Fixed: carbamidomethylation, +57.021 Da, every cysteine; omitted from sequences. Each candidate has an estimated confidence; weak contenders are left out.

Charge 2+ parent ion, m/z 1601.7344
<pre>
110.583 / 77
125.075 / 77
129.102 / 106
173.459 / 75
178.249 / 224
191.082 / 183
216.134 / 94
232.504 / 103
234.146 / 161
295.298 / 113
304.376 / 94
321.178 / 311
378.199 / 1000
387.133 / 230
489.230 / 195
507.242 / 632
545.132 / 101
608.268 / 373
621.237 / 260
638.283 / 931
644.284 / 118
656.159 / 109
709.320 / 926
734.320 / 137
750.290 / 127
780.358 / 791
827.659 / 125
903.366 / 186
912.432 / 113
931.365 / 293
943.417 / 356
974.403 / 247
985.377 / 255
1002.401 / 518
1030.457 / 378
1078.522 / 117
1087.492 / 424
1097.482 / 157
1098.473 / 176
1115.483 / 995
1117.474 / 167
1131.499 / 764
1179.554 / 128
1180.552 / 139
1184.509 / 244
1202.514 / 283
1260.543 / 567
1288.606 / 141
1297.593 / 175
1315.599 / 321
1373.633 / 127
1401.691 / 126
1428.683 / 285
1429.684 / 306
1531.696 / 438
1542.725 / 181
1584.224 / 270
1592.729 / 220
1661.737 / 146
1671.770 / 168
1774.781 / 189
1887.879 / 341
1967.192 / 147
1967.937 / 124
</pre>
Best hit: KGSSPECYAISLLNEGTIETSYAAMEGSSK with a sodium ion in place of a proton (+21.982 Da); the site is not settled
Posterior probability: 90%
Fragment matches: 129.10 (y1-H2O) | 216.13 (y2-H2O) | 234.15 (y2) | 321.18 (y3) | 378.20 (y4) | 489.23 (y5-H2O) | 507.24 (y5) | 608.27 (b6) | 638.28 (y6) | 709.32 (y7) | 750.29 (b7-H2O) | 780.36 (y8) | 903.37 (a8) | 931.37 (b8) | 943.42 (y9) | 974.40 (a9) | 985.38 (b9-NH3) | 1002.40 (b9) | 1030.46 (y10) | 1087.49 (a10) | 1097.48 (b10-H2O) | 1115.48 (b10) | 1131.50 (y11) | 1184.51 (b11-H2O) | 1202.51 (b11) | 1260.54 (y12) | 1297.59 (b12-H2O) | 1315.60 (b12) | 1373.63 (y13) | 1428.68 (b13) | 1429.68 (b13 iso1) | 1531.70 (y15) | 1542.73 (b14) | 1592.73 (precursor-H2O++) | 1671.77 (b15) | 1774.78 (y17) | 1887.88 (y18)

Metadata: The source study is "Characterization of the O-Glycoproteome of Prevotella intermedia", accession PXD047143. The material is from Prevotella intermedia ATCC 25611 = DSM 20706. Sample conditions: strain: ATCC 25611. Proteolysis was carried out with trypsin. Analysis was carried out on Orbitrap Fusion Lumos.